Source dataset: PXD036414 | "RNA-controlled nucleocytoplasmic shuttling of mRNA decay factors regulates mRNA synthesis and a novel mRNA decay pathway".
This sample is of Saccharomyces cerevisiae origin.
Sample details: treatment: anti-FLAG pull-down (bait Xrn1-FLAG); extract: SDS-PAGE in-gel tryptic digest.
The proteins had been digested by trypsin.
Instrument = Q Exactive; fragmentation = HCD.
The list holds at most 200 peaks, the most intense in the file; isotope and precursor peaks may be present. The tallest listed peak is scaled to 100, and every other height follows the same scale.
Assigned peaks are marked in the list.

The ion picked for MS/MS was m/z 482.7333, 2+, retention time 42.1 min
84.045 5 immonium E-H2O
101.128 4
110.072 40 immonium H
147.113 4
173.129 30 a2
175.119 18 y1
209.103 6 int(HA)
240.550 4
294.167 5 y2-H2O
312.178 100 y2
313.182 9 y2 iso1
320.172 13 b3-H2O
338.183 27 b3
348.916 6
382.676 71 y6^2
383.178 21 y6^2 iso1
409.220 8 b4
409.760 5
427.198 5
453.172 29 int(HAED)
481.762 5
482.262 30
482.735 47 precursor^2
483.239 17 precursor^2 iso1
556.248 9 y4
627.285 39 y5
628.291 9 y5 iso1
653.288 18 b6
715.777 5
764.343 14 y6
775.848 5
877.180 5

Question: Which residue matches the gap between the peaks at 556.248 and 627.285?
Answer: The peaks are 71.037 apart, matching alanine (A) with residue mass 71.037.

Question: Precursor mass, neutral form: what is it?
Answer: Taking the proton mass 1.00728 off the m/z and then multiplying by 2 gives 963.452 Da.

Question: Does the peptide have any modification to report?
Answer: None to report.

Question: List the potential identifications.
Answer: SIHAEDHR
Confidence in the match: confident
Competing matches: none

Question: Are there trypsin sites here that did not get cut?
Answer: The peptide contains none.

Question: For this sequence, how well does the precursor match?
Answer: Calculation gives m/z 482.7334, hence an error of -0.2 ppm.

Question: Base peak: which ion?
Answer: The m/z 312.178 peak is y2, meaning the last 2 residues (HR), charge 1+.

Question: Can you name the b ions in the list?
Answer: b3, b4 and b6.